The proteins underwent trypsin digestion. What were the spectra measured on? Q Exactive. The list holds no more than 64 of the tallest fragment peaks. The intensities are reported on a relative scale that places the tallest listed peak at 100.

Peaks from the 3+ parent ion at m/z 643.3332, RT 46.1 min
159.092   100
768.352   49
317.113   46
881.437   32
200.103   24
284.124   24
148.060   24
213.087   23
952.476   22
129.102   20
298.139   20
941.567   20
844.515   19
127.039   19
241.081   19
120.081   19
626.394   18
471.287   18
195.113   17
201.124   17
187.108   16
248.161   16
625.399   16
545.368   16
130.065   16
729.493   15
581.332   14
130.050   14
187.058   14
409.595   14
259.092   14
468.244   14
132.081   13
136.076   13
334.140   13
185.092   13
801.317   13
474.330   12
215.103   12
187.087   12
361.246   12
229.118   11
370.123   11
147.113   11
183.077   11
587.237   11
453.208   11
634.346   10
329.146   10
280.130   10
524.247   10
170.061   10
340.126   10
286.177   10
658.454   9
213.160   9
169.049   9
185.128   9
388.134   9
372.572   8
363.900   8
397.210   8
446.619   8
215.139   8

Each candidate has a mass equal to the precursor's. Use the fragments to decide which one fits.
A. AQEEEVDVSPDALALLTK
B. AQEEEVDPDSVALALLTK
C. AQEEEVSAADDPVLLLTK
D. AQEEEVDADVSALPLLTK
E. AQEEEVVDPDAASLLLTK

Answer: A

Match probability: 0.99
Identified fragments: 147.113 (y1), 248.161 (y2), 361.246 (y3), 474.330 (y4), 545.368 (y5), 658.454 (y6), 729.493 (y7), 844.515 (y8), 941.567 (y9), 471.287 (y9(2+)), 200.103 (b2), 329.146 (b3), 587.237 (b5), 801.317 (b7), 129.102 (y1-H2O), 183.077 (b2-NH3), 284.124 (int PDA), 370.123 (int EEE-H2O), 388.134 (int EEE), 397.210 (int PDAL), 468.244 (int PDALA), 581.332 (int PDALAL)